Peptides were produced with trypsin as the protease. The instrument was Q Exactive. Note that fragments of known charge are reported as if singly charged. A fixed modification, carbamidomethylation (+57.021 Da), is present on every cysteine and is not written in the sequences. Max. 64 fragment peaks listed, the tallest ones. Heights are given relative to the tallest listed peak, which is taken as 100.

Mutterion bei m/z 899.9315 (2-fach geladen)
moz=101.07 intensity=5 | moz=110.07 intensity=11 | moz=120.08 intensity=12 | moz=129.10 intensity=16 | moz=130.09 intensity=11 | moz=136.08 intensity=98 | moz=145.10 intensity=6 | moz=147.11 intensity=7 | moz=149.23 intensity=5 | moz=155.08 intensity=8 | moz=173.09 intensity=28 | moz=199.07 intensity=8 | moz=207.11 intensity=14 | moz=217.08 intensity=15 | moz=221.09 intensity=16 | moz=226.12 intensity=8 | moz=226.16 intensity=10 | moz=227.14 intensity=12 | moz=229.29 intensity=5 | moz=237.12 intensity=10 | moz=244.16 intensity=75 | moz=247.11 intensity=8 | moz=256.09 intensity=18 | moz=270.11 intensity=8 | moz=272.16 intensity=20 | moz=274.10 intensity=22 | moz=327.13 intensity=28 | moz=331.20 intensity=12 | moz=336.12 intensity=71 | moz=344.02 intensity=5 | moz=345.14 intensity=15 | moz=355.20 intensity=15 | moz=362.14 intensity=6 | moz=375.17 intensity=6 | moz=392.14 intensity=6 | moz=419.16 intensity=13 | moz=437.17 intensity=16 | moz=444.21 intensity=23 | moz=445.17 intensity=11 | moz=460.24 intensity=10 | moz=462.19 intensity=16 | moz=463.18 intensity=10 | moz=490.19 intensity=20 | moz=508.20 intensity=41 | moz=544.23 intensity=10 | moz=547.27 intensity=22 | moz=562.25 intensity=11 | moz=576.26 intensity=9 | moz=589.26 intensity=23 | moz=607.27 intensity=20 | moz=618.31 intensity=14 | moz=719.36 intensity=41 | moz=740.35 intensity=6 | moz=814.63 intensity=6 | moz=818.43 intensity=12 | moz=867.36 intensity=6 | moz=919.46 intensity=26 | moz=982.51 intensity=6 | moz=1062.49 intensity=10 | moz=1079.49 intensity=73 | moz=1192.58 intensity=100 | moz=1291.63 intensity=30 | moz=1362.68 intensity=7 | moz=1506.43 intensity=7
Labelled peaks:
129.10,y1-H2O
130.09,y1-NH3
136.08,Y immonium
145.10,int. TA-CO
147.11,y1
155.08,int. TA-H2O
173.09,int. TA
199.07,int. DT-H2O
217.08,int. DT
221.09,b2
226.16,y2-H2O
227.14,y2-NH3
244.16,y2
256.09,int. GDT-H2O
272.16,int. TAV
274.10,int. GDT
336.12,b3
345.14,int. GDTA
355.20,y3-H2O
375.17,int. LCT
419.16,b4-H2O
437.17,b4
460.24,y4
490.19,b5-H2O
508.20,b5
547.27,y5
589.26,b6-H2O
607.27,b6
618.31,y6
719.36,y7
818.43,y8
919.46,y9
1062.49,b10-H2O
1079.49,y10
1192.58,y11
1291.63,y12
1362.68,y13
Plausible peptides:
#1 YGDTAVLCTVTASSEPK, confident
PTMs: only the fixed ones; Theoretical neutral mass: 1797.8455 Da; Share of listed intensity explained: 78%; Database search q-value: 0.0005; Precursor neutral mass: 1797.848 Da